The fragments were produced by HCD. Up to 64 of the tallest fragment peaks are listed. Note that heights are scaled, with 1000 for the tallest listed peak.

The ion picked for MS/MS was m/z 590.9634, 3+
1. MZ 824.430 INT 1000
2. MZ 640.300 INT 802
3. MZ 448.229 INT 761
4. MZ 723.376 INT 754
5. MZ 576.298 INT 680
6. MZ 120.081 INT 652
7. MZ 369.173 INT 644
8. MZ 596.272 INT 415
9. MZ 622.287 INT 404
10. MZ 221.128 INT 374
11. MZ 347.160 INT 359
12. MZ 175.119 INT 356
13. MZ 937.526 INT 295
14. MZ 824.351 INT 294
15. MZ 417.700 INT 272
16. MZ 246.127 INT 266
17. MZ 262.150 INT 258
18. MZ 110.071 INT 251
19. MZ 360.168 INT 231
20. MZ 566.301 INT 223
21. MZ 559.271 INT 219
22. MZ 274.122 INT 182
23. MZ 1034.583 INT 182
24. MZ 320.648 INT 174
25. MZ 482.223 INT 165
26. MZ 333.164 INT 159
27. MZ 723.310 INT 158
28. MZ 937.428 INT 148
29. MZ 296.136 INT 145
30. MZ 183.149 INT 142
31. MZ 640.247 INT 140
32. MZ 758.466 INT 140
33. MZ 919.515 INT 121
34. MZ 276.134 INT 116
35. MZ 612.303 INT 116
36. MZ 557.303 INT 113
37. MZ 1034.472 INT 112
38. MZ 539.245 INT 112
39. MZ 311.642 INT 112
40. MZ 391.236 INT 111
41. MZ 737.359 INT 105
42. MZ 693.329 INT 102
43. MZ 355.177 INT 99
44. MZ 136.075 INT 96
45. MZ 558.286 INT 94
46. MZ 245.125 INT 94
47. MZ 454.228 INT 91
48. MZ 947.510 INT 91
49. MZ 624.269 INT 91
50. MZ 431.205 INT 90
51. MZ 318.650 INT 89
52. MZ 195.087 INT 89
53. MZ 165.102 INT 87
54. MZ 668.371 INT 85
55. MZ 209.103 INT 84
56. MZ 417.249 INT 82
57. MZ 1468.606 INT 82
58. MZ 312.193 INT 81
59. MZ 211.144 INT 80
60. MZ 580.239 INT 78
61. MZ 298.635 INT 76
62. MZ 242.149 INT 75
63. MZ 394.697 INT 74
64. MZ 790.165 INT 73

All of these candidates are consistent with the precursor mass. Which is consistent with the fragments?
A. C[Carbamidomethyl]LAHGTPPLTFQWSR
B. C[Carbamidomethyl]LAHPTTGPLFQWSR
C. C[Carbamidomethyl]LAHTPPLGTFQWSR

It's A: C[Carbamidomethyl]LAHGTPPLTFQWSR. Number of matched b and y ions: 11 for A, 6 for B and 6 for C.

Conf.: confident, 99%
Annotated peaks: immonium H (110.07), immonium F (120.08), y1+ (175.12), PL-CO internal (183.15), HG internal (195.09), AH internal (209.10), PL internal (211.14), y2-NH3+ (245.13), a2+ (246.13), y2+ (262.15), b2+ (274.12), FQ internal (276.13), HGT internal (296.14), b6-H2O++ (311.64), PLT internal (312.19), b6++ (320.65), b7-H2O++ (360.17), b7++ (369.17), b8++ (417.70), y3-NH3+ (431.21), y3+ (448.23), b4+ (482.22), b5+ (539.25), y9-H2O++ (557.30), y4-H2O+ (558.29), y4-NH3+ (559.27), y9++ (566.30), y4+ (576.30)